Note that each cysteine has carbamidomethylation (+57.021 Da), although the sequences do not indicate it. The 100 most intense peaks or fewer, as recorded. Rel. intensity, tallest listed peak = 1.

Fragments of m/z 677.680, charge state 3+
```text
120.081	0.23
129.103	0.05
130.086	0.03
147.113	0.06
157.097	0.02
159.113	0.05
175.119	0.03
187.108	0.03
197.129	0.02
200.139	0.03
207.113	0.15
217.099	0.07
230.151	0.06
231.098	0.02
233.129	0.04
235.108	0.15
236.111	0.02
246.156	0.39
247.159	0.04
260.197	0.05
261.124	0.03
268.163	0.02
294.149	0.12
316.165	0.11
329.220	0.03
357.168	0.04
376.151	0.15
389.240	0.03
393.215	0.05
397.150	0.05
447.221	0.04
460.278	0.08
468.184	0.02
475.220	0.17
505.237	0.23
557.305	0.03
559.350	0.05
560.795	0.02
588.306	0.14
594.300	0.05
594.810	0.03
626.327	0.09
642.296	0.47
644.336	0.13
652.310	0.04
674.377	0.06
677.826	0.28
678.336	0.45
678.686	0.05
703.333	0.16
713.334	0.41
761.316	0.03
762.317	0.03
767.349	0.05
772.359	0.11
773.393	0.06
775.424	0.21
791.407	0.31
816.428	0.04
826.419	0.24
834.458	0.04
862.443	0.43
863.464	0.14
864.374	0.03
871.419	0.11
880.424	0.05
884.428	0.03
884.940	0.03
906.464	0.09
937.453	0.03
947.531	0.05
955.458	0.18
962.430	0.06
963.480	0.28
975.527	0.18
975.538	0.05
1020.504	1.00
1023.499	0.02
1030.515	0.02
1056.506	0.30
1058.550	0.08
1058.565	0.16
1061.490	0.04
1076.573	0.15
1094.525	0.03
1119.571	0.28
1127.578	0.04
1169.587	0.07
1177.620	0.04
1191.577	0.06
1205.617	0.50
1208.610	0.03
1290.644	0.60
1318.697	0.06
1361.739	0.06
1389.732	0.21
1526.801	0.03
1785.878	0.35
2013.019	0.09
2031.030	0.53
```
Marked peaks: y1 +R (175.119) | y2 +A (246.156) | y5 +GSD (505.237) | y6 +H (642.296) | y7 +A (713.334) | y7^2 (357.168) | y8 +I (826.419) | y9 +E (955.458) | y10 +T (1056.506) | y11 +L (1169.587) | y15^2 (773.393) | b5 (557.305) | b6 +S (644.336) | b7 +F (791.407) | b8 +A (862.443) | b9 +L (975.527) | b10 +T (1076.573) | b11 +E (1205.617) | b12 +I (1318.697) | b13 +A (1389.732) | b14 +H (1526.801) | b17 +GSD (1785.878) | y9-18 (937.453) | b6-18 (626.327) | b10-18 (1058.565) | a9 (947.531) | a11 (1177.620) | a13 (1361.739) | precursor (2031.030) | int. SF-28 (207.113) | int. SF-18 (217.099) | int. ET (231.098) | int. SF (235.108) | int. HGSD (397.150) | Imm-F (120.081) | int. SF 13C (236.111) | y2 13C (247.159)
First choice: RETVASFALTEIAHGSDAR
Match confidence: 0.99
Mods: none
Chemical formula: C86H139N27O30
Theoretical neutral mass: 2030.0181 Da
Intensity explained: 51%
Bonds covered: 13 of 18
Source protein: Acyl-coenzyme A oxidase (LOC113508797, A0A7E5X5H0)
Location: 150-168
Species: Trichoplusia ni
Order taken from the database: R1-V4, G15-D17

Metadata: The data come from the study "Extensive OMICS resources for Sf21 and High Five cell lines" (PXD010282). The study's record names Spodoptera frugiperda and Trichoplusia ni. Experimental condition: strain: High Five; material: cells; extract: tryptic peptides, high pH reversed-phase prefractionated; method: MaxQuant Andromeda peak list, HCD FTMS. Cleavage enzyme: trypsin. Processing: isotope clusters collapsed and converted to charge 1; other peaks left as measured.